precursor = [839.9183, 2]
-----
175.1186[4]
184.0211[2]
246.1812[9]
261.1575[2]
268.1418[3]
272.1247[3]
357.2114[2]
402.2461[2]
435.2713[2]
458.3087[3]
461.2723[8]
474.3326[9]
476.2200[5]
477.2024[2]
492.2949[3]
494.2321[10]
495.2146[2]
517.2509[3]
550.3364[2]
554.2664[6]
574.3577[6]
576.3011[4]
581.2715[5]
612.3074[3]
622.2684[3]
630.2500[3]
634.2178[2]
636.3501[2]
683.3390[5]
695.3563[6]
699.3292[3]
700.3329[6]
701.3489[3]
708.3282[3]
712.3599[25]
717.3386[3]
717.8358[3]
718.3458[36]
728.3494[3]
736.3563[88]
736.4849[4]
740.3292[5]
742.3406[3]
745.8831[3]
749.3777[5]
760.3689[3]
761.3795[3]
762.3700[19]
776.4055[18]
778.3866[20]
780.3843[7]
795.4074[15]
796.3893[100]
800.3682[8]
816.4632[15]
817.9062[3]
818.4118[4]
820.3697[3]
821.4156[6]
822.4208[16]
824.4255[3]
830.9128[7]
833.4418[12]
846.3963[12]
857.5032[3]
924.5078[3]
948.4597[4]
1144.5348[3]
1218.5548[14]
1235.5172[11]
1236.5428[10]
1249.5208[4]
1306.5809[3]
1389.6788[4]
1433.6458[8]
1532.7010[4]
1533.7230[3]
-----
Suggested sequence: TSTPSTRN[+0.9840]GTVDSQVK, 98%
PTMs: deamidation on N8
Formula: C67H115N21O29
Calculated mass: 1677.8170 Da
Mass error: +3.0 ppm
Share of listed intensity explained: 22%
Assignments: 246.1812 [y2], 272.1247 [b3-H2O], 357.2114 [y3-NH3], 461.2723 [y4], 494.2321 [b10-NH3 2+], 576.3011 [y5], 695.3563 [y13 2+], 708.3282 [b14-H2O 2+], 717.3386 [b14 2+], 717.8358 [b14 2+ M+1], 745.8831 [y14 2+], 776.4055 [y7], 780.3843 [y15-H2O 2+], 830.9128 [parent-H2O 2+], 833.4418 [y8], 846.3963 [b8], 948.4597 [y9], 1218.5548 [b12], 1389.6788 [y13], 1433.6458 [b14], 1532.7010 [b15]

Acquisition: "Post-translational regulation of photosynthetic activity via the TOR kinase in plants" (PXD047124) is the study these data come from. Sample: Nicotiana benthamiana. Cleaved with trypsin. For these measurements the instrument was Q Exactive and fragmentation was done by HCD.